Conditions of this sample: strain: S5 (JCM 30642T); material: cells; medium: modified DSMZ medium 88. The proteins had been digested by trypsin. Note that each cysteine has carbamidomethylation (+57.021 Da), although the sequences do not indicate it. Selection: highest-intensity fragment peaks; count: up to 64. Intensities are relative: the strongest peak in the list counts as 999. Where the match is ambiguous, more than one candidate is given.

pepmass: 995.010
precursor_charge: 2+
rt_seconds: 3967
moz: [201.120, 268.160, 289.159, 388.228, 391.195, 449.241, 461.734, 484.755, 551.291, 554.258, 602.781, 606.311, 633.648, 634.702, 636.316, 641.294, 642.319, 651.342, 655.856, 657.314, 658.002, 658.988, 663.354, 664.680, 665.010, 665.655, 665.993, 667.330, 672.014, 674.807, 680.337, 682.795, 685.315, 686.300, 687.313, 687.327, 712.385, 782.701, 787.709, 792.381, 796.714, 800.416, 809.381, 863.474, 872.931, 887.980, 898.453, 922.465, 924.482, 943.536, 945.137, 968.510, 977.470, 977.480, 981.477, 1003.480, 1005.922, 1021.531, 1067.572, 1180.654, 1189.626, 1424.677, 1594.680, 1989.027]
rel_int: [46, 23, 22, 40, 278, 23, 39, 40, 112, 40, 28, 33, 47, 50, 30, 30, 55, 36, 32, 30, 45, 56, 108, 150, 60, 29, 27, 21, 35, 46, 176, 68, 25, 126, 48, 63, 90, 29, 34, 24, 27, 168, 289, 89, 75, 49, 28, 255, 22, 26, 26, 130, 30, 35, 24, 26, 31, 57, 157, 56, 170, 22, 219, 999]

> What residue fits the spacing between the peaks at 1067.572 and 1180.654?
The gap equals 113.082 and corresponds to leucine or isoleucine (L/I), which has a residue mass of 113.084.

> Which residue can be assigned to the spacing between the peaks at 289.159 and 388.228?
Gap of 99.069 observed, consistent with residue mass 99.068 for valine (V).

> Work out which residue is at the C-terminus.
R, arginine.

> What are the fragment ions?
289.159 -> y2 +NR, 388.228 -> y3 +V, 551.291 -> y4 +Y, 680.337 -> y5 +E, 809.381 -> y6 +E, 922.465 -> y7 +L, 1021.531 -> y8 +V, 1189.626 -> y10 +PA, 687.327 -> b6, 800.416 -> b7 +I, 449.241 -> b8^2+ +P, 968.510 -> b9 +A, 484.755 -> b9^2+, 1067.572 -> b10 +V, 1180.654 -> b11 +L, 1989.027 -> precursor

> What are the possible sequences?
SKNEVEIPAVLEEYVNR (probable)

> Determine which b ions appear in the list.
b6, b7, b8, b9, b10 and b11.

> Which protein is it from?
Cob(I)alamin adenosyltransferase (CPM_1878, A0A1N5WQC8), residues 132 to 148.

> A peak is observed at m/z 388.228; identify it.
The peak at m/z 388.228 is the ion y3, which here means the last 3 residues (VNR), charge 1+.